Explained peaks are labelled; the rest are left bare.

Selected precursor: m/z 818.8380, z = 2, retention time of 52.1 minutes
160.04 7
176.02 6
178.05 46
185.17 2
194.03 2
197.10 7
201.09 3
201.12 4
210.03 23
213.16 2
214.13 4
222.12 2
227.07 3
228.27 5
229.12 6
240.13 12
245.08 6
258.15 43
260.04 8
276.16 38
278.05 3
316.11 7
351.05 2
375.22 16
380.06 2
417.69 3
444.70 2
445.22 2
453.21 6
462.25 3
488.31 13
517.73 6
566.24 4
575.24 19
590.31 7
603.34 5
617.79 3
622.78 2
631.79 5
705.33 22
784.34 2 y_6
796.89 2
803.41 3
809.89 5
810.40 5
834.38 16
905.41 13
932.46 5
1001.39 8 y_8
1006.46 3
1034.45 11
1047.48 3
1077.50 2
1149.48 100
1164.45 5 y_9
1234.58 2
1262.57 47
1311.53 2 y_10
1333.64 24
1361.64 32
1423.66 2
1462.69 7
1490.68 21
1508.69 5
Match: (+57.02)-GPNFYGC(+57.02)GC(+57.02)QYTR
Probability correct: 0.40
Other possibilities: nothing close

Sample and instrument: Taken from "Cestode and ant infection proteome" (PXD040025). In terms of species, the sample is from Temnothorax nylanderi. Digestion enzyme: trypsin. MS2 spectra: HCD, acquired on Q Exactive HF.